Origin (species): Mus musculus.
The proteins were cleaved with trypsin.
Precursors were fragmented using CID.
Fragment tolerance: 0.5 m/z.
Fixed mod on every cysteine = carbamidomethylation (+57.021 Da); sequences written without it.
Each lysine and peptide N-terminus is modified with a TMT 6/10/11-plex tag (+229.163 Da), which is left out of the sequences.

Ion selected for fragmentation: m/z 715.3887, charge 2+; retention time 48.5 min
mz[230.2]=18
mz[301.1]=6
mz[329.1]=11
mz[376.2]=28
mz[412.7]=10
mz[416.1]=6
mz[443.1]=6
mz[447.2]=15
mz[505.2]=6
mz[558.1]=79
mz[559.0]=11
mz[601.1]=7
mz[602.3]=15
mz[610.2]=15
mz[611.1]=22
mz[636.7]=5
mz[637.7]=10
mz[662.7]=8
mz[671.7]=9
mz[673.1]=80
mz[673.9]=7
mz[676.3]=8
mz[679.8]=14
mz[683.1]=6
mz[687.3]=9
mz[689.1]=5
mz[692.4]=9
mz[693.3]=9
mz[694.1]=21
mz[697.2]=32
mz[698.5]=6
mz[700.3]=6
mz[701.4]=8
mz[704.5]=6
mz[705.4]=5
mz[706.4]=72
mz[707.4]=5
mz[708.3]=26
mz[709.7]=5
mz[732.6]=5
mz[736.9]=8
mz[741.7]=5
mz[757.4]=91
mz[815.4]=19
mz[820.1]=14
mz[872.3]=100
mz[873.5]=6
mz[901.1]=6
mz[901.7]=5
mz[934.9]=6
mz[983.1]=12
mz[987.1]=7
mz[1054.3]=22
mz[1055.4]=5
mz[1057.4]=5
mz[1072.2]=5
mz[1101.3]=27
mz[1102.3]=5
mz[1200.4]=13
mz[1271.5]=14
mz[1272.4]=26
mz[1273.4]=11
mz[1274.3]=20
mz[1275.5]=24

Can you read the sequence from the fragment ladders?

The precursor has m/z 715.3887 and charge 2+, which gives a neutral mass of 1428.763 Da.

y ions in order from the C-terminus, measured from water plus a proton (19.018):
y1 376.2: +357.2 = K(+229.16)
y2 447.2: +71.0 = A
y3 610.2: +163.0 = Y
y4 757.4: +147.2 = F
y5 872.3: +114.9 = D
y7 1101.3: +229.0 = perhaps D + N, or Q + T (order unknown)
MH+ - last y ion: 328.5 = V with the terminal +229.16

Reading from the N-terminal end, the b series starts at a proton (1.007):
b1 329.1: +328.1 = V with the terminal +229.16
b2 443.1: +114.0 = N
b3 558.1: +115.0 = D
b4 673.1: +115.0 = D
b5 820.1: +147.0 = F
b6 983.1: +163.0 = Y
b7 1054.3: +71.2 = A
The gap from the last b ion to the whole peptide (MH+, less water) is 357.5, which corresponds to K(+229.16)

Sequence matched: VNDDFYAK (theoretical mass 1428.765 Da).

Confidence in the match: 99%
Fragment matches: 376.2 (y1); 447.2 (y2); 610.2 (y3); 757.4 (y4); 872.3 (y5); 1101.3 (y7); 329.1 (b1); 443.1 (b2); 558.1 (b3); 673.1 (b4); 820.1 (b5); 983.1 (b6); 1054.3 (b7); 301.1 (a1); 706.4 (precursor-H2O^2); 559.0 (b3+i); 673.9 (b4+i); 1055.4 (b7+i); 1102.3 (y7+i)